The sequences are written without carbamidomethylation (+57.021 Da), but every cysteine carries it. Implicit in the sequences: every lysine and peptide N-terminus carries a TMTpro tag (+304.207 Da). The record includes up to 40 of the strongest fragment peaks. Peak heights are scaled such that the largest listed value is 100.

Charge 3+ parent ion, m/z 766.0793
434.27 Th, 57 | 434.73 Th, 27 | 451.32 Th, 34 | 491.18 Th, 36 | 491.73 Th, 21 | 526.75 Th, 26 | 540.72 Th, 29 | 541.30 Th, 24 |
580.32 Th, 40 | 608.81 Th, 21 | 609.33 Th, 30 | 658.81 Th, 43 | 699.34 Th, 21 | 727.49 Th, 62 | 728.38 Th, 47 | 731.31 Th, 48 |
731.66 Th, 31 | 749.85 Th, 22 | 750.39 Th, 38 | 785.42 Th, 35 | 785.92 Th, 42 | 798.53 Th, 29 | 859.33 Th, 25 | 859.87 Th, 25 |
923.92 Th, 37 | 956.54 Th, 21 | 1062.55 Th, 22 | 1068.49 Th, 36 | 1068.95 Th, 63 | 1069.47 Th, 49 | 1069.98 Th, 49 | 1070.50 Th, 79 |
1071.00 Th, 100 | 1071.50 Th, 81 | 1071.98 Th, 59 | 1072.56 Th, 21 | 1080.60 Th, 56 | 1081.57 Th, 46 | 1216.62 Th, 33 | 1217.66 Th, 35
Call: QRYDNVPYGTAFEK - near certain, 99%
PTMs: only the fixed ones | Calculated mass: 2295.2145 Da | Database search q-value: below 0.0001 | Residues whose order the peaks leave open: Q1-D4, P7-Y8
Explained peaks: b(4)^2 at 434.73, y(1) at 451.32, b(5)^2 at 491.18, b(6)^2 at 540.72, y(2) at 580.32, y(8)^2 at 609.33, y(9)^2 at 658.81, b(9)^2 at 699.34, y(3) at 727.49, b(10)^2 at 749.85, b(11)^2 at 785.42, y(4) at 798.53, b(12)^2 at 859.33, b(13)^2 at 923.92, y(6) at 956.54, b(6)-H2O at 1062.55, b(6) at 1080.60, b(6) iso1 at 1081.57, y(8) at 1216.62

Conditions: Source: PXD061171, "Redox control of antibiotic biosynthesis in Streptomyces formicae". Source organism: Streptomyces formicae. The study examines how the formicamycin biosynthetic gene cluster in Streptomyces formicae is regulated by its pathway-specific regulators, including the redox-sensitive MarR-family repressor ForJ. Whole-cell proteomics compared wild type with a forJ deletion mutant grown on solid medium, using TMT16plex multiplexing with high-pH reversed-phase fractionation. Recorded for this sample: material: whole-cell biomass; medium: SFM agar; time: 5 days growth. The protease used was trypsin. Acquisition: CID on Orbitrap Eclipse. Expect fragment mass errors of up to 0.5 m/z.